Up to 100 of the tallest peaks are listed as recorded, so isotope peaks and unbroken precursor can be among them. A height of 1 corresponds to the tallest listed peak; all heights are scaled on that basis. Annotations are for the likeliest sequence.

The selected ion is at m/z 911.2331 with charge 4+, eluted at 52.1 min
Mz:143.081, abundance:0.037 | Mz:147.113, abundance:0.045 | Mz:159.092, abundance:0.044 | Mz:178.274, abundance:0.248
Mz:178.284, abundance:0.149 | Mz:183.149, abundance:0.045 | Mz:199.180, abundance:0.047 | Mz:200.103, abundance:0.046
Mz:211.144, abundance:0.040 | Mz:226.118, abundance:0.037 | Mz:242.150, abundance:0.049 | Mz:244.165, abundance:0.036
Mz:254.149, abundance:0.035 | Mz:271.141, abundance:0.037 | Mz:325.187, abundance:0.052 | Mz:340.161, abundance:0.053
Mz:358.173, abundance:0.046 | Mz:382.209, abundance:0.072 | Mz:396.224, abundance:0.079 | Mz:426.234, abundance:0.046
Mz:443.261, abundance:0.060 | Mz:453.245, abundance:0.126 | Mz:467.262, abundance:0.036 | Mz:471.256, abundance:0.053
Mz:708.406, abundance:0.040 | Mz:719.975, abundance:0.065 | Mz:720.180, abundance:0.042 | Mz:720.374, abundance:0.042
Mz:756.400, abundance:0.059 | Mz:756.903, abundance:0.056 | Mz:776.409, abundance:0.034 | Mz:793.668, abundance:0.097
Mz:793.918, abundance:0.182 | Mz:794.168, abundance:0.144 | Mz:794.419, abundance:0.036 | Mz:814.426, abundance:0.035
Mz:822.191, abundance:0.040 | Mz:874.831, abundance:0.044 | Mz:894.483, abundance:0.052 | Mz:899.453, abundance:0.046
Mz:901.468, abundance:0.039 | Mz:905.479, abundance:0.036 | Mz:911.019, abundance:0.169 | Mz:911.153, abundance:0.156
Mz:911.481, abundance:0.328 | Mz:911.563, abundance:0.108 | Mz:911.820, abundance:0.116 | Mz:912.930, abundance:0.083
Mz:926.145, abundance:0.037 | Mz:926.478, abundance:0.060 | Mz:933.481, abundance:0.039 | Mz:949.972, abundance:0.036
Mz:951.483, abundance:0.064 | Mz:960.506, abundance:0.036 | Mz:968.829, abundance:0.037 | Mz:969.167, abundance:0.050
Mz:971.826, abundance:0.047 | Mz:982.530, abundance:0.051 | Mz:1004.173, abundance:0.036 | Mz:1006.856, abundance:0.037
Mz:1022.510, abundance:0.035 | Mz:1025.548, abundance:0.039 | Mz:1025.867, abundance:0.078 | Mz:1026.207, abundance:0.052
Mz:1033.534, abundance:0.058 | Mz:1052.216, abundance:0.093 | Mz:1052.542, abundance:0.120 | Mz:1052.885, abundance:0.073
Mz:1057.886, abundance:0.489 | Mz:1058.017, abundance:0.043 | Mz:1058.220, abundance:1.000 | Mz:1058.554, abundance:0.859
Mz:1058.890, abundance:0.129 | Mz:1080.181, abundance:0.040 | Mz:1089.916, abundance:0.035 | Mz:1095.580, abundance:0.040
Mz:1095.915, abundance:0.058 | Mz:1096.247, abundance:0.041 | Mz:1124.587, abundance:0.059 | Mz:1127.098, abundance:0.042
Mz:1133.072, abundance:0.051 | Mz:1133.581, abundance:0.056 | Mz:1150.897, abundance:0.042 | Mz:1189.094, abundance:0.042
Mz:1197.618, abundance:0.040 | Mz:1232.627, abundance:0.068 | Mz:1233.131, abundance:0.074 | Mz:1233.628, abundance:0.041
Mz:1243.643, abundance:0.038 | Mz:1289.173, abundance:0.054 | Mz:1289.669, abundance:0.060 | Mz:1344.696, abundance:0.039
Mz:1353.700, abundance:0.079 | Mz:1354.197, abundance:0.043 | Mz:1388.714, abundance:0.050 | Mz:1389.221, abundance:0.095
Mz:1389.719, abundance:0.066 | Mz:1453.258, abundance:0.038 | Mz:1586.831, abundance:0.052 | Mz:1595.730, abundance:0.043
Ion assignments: 147.113 is y1 | 982.530 is y8 | 1124.587 is y10 | 1133.072 is y20++ | 1232.627 is y22++ | 1289.173 is y23++ | 1388.714 is y25++ | 926.145 is y25+++ | 968.829 is y26+++ | 1025.548 is y28+++ | 1057.886 is y29+++ | 1095.580 is y30+++ | 143.081 is b2 | 271.141 is b4 | 358.173 is b5 | 471.256 is b6 | 960.506 is y17-NH3++ | 1344.696 is y24-NH3++ | 340.161 is b5-H2O | 453.245 is b6-H2O | 443.261 is a6 | 200.103 is internal-AAG | 396.224 is internal-PGLQ | 467.262 is internal-PGLQA | 926.478 is y25+++ iso1 | 969.167 is y26+++ iso1 | 1058.220 is y29+++ iso1 | 1058.554 is y29+++ iso2 | 1058.890 is y29+++ iso3 | 1095.915 is y30+++ iso1 | 1096.247 is y30+++ iso2 | 1133.581 is y20++ iso1 | 1233.131 is y22++ iso1 | 1233.628 is y22++ iso2 | 1289.669 is y23++ iso1 | 1389.221 is y25++ iso1 | 1389.719 is y25++ iso2
Leading candidate: AAAGSLPGLQAQLAQAEQRAQSLQEAAHQELNTLK [fairly high, 90%]
Modifications: none | Elemental formula: C154H257N49O53 | Calculated mass: 3640.8921 Da | Mass error: +3.1 ppm | Explained intensity: 50% | From protein: FYVE and coiled-coil domain-containing protein 1 (FYCO1, Q9BQS8) | Location: 970-1004 | Organism: Homo sapiens | Observed mass: 3640.903 Da | Order not fixed by the main ion series: A3-G4, G8-L9, A11-Q12, A14-Q15, A16-E25, H28-L34

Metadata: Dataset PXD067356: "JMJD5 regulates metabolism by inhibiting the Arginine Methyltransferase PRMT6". The study's record names Homo sapiens and Mus musculus. Conditions of this sample: genotype: JMJD5 catalytically dead mutant. Protease: trypsin. Instrument and fragmentation method: Orbitrap Fusion Lumos, HCD.